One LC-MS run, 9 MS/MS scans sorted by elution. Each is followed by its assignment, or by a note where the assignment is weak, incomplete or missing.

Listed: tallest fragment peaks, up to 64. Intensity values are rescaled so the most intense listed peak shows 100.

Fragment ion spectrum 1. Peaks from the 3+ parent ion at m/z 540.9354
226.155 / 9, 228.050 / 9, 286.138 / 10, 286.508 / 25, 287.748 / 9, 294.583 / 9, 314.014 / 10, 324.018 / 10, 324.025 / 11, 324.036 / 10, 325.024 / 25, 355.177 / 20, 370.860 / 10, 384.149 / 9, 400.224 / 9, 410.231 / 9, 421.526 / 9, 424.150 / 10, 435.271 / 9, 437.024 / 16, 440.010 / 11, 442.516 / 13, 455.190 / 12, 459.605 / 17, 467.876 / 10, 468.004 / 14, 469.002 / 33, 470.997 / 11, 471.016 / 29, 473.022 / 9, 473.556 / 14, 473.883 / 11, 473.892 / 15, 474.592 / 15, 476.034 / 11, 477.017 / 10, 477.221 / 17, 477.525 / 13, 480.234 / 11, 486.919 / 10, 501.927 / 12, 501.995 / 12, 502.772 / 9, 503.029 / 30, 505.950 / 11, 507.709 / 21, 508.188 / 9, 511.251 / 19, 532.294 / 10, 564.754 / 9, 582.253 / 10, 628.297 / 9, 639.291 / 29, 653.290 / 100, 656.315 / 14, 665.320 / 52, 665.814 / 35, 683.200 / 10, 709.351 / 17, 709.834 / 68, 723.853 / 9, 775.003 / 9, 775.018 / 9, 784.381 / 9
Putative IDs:
1) YKDSSKQDESHLLA, strong
Modified residues: none; Error: +3.2 ppm; Share of listed intensity explained: 28%; Cleavages seen: 5 of 13; Neutral mass: 1619.784 Da; Order not shown by the fragments: Y1-K2, D3-K6, D8-H11, L13-A14
Assigned peaks: b6(2+) at 355.177 | y4-H2O at 435.271 | b11(2+) at 653.290 | y12-H2O(2+) at 656.315 | y12(2+) at 665.320 | b6 at 709.351 | b12(2+) at 709.834 | y7 at 784.381

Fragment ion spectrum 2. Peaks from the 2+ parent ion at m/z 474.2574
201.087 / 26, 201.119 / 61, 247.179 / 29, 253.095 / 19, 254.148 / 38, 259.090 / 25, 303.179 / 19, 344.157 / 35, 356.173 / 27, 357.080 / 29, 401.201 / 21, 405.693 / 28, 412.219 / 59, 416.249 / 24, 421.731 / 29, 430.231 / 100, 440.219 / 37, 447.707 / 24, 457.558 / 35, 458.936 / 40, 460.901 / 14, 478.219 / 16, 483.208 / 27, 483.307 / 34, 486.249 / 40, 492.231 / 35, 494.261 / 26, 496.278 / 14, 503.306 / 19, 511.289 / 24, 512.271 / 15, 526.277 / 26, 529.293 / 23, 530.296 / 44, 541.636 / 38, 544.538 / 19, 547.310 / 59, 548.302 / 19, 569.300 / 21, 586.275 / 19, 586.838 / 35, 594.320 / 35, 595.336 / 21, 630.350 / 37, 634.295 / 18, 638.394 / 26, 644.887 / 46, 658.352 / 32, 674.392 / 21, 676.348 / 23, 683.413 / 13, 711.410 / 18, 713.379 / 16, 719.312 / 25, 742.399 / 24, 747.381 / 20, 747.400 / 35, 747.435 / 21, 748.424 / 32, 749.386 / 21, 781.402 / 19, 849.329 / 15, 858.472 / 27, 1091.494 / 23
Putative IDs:
1) SLAEKTVEA, moderate
2) SLTQVTDLA, very weak
Neutral mass: 946.500 Da
Assigned peaks (first sequence): y2-H2O at 201.087 | b3-H2O at 254.148 | b4 at 401.201 | y8-H2O(2+) at 421.731 | internal-AEKT at 430.231 | b5-H2O at 511.289 | b5-NH3 at 512.271 | b5 at 529.293 | y5 at 547.310 | b6 at 630.350 | y6-H2O at 658.352 | y6 at 676.348 | b7-H2O at 711.410 | y7 at 747.381 | b8 at 858.472

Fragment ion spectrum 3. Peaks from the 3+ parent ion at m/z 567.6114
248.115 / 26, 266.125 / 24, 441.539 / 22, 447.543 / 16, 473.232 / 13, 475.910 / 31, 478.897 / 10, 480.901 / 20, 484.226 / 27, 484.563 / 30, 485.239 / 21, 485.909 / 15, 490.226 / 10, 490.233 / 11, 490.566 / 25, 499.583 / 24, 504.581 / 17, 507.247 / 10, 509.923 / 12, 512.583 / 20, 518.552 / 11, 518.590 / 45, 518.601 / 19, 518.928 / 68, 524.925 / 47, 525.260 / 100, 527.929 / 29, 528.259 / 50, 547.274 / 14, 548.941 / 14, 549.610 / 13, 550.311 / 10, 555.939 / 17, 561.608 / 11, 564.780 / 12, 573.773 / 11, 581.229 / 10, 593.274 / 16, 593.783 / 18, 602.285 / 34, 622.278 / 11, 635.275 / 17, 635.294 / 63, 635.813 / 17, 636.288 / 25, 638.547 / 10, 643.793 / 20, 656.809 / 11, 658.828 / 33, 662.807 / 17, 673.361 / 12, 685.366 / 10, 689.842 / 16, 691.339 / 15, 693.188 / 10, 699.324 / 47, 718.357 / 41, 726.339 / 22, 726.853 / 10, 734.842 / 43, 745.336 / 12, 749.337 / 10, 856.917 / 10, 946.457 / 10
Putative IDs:
1) GAHGEEGSARMWKALT, strong
Modified residues: none; Error: +1.4 ppm; Share of listed intensity explained: 20%; Cleavages seen: 7 of 15; Neutral mass: 1699.812 Da; Order not shown by the fragments: G1-A2, G7-W12, L15-T16
Assigned peaks: b3-H2O at 248.115 | b3 at 266.125 | y14(3+) at 524.925 | prec-H2O(3+) at 561.608 | b6 at 581.229 | b12(2+) at 635.275 | y12(2+) at 689.842 | b13(2+) at 699.324 | y13(2+) at 718.357 | b14(2+) at 734.842

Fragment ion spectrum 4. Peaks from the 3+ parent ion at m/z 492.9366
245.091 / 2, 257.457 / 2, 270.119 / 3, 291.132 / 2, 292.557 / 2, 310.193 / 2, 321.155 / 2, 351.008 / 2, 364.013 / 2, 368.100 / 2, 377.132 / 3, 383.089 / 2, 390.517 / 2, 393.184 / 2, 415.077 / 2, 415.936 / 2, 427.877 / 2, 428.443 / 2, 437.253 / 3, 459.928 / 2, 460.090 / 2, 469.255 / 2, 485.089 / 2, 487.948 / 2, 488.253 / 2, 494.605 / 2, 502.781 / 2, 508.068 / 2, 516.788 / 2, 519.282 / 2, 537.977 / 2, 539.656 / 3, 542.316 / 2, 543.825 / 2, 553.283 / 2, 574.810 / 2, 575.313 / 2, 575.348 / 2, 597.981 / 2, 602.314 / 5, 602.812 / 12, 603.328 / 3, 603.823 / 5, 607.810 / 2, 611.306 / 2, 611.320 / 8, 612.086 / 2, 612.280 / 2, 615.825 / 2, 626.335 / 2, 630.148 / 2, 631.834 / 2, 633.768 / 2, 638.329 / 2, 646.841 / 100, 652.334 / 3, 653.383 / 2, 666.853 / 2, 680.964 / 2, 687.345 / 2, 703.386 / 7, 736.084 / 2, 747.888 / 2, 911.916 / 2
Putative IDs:
1) ALGSERRSPPGPGVP, strong
Modified residues: none; Error: +2.4 ppm; Share of listed intensity explained: 47%; Cleavages seen: 5 of 14; Neutral mass: 1475.788 Da; Order not shown by the fragments: G3-S4, E5-P12, V14-P15
Assigned peaks: b9-NH3(2+) at 469.255 | y11(2+) at 574.810 | y11(2+) isotope at 575.313 | b12(2+) at 603.328 | b13(2+) at 631.834 | y13-NH3(2+) at 638.329 | y13(2+) at 646.841 | y14(2+) at 703.386

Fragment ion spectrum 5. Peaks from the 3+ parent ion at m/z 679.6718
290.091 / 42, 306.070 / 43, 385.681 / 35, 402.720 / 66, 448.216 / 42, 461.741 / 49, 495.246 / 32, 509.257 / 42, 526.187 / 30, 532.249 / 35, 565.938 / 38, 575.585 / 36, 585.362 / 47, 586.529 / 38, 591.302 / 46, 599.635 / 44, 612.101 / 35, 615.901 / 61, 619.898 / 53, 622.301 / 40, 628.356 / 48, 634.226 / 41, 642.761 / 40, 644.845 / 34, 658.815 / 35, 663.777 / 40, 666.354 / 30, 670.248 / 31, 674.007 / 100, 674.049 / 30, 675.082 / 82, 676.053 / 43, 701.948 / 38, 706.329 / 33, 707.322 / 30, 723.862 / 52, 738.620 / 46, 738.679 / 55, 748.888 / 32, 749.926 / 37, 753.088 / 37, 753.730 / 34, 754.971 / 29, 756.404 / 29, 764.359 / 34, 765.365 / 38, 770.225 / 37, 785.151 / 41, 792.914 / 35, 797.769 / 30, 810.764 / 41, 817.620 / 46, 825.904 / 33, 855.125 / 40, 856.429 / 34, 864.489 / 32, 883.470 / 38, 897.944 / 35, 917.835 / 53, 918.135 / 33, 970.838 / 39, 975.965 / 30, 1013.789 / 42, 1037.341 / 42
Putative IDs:
1) (-17.03)-QTIQHDPLTTDLRSSADR, strong
Modified residues: cyclisation to pyroglutamate on the N-terminus; Error: +0.6 ppm; Share of listed intensity explained: 17%; Cleavages seen: 6 of 17; Neutral mass: 2035.994 Da; Order not shown by the fragments: Q1-I3, Q4-H5, P7-T9, T10-D11, L12-S14, S15-R18
Assigned peaks: y7(2+) at 402.720 | y4 at 448.216 | b9(2+) at 509.257 | b5 at 591.302 | y12(2+) at 666.354 | prec-NH3(3+) at 674.007 | b6 at 706.329 | y13(2+) at 723.862 | y15(2+) at 856.429

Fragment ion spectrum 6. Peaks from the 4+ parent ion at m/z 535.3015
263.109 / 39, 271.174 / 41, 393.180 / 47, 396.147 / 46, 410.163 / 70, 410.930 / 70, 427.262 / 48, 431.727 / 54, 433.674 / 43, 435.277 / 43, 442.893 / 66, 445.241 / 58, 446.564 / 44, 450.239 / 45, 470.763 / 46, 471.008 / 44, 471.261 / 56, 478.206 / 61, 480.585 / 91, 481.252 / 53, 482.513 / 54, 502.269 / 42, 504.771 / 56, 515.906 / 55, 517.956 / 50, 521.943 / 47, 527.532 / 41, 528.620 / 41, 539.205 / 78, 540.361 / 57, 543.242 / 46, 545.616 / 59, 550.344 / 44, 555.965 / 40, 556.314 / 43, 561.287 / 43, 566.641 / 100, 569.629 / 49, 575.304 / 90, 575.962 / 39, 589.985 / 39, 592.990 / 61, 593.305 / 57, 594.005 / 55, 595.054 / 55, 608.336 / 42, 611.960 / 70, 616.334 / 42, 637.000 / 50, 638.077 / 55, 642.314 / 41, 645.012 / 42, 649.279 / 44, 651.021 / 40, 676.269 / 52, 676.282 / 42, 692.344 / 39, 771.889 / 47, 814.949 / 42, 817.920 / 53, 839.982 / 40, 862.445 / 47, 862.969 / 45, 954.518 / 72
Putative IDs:
1) (+42.01)-THEEHHAAKTLGIGKAIAVL, strong
Modified residues: acetylation on the N-terminus; Error: +5.8 ppm; Share of listed intensity explained: 18%; Cleavages seen: 6 of 19; Neutral mass: 2137.177 Da; Order not shown by the fragments: T1-E3, H6-A8, K9-A16, I17-A18, V19-L20
Assigned peaks: b2-H2O at 263.109 | b3 at 410.163 | b7-H2O(2+) at 433.674 | b8(2+) at 478.206 | b4 at 539.205 | b16(3+) at 575.304 | b5 at 676.269 | b15-H2O(2+) at 817.920 | b16(2+) at 862.445 | b18(2+) at 954.518

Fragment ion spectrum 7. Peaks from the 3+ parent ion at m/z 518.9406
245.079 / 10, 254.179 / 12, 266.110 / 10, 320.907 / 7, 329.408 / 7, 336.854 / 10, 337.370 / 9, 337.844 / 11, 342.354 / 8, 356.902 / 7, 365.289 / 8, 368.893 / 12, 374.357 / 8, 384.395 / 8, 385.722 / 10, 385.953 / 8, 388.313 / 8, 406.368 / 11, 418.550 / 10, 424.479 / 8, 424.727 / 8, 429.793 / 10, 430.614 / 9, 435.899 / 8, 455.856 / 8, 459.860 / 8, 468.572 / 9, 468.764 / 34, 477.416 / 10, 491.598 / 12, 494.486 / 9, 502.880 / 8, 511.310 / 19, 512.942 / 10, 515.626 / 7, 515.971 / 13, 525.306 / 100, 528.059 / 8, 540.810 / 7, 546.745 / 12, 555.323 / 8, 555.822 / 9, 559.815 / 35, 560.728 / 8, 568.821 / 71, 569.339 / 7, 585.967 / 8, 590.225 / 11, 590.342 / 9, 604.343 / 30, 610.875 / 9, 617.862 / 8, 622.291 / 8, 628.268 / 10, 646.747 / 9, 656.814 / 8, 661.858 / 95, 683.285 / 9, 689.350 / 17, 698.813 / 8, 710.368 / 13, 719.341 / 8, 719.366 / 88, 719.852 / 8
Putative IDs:
1) RPRMNIPALSADDV, strong
Modified residues: none; Error: +1.0 ppm; Share of listed intensity explained: 49%; Cleavages seen: 6 of 13; Neutral mass: 1553.800 Da; Order not shown by the fragments: R1-A8
Assigned peaks: b7-NH3(2+) at 424.727 | b8(2+) at 468.764 | prec-H2O(3+) at 512.942 | b9(2+) at 525.306 | b10-H2O(2+) at 559.815 | b10(2+) at 568.821 | b11(2+) at 604.343 | b12(2+) at 661.858 | b13-H2O(2+) at 710.368 | b13(2+) at 719.366

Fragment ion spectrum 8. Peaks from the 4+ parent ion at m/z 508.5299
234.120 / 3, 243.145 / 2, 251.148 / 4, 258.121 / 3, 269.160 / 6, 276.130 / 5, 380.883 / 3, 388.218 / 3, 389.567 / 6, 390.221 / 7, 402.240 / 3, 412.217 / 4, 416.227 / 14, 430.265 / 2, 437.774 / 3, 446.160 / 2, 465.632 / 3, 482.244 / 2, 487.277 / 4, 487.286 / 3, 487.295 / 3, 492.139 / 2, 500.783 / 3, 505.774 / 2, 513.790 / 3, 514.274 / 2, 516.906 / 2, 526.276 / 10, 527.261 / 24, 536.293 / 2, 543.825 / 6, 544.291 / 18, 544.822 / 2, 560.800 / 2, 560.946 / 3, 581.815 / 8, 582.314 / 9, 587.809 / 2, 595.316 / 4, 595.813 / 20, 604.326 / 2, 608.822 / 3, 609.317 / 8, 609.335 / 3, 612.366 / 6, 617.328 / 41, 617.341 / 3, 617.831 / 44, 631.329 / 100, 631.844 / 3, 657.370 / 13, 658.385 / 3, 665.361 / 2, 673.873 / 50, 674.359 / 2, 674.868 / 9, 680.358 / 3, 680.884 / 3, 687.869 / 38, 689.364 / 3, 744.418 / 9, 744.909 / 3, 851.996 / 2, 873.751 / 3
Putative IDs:
1) (+42.01)-MDNRKRLAYAIIQFLH, strong
Modified residues: acetylation on the N-terminus; Error: +1.0 ppm; Share of listed intensity explained: 46%; Cleavages seen: 7 of 15; Neutral mass: 2030.090 Da; Order not shown by the fragments: M1-A8, L15-H16
Assigned peaks: y2-H2O at 251.148 | y2 at 269.160 | y3 at 416.227 | b8-NH3(2+) at 505.774 | b8(2+) at 514.274 | y4-H2O at 526.276 | y4-NH3 at 527.261 | y4 at 544.291 | b9(2+) at 595.813 | b10(2+) at 631.329 | y5 at 657.370 | b11(2+) at 687.869 | b12(2+) at 744.418

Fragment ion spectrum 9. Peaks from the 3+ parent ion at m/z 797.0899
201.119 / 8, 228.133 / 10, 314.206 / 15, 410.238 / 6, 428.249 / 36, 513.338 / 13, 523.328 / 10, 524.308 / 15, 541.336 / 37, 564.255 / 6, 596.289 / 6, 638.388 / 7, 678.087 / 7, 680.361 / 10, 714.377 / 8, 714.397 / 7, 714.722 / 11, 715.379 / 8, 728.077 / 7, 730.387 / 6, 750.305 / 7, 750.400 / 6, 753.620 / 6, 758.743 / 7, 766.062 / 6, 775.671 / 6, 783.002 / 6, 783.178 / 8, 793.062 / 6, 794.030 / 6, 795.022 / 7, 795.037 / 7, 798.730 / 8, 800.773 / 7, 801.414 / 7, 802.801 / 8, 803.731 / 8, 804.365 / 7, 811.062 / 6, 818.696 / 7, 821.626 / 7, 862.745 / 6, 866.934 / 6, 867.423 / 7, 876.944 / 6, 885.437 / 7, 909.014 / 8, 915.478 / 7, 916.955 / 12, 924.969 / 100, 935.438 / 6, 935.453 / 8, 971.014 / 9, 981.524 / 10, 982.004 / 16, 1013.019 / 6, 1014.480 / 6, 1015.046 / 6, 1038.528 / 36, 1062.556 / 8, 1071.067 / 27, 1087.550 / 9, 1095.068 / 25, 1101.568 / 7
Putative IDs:
1) SLLNLPGIRSFVDKVGESNNMV, strong
Modified residues: none; Error: +0.3 ppm; Share of listed intensity explained: 55%; Cleavages seen: 9 of 21; Neutral mass: 2388.248 Da; Order not shown by the fragments: S1-L2, G7-F11, V12-V15, G16-E17, S18-N20, M21-V22
Assigned peaks: b2 at 201.119 | internal-LN at 228.133 | b3 at 314.206 | b4-H2O at 410.238 | b4 at 428.249 | a5 at 513.338 | b5-H2O at 523.328 | b5-NH3 at 524.308 | b5 at 541.336 | y5 at 564.255 | y11(2+) at 596.289 | b6 at 638.388 | y20(3+) at 730.387 | y7 at 750.305 | y16-H2O(2+) at 867.423 | y17(2+) at 924.969 | y18(2+) at 981.524 | y19(2+) at 1038.528 | b20-NH3(2+) at 1062.556 | b20(2+) at 1071.067 | y20(2+) at 1095.068

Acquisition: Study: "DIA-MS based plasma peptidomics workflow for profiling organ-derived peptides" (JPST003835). The origin of the sample is Mus musculus. No protease step here; the peptides were measured undigested. Mass spectrometer: timsTOF HT.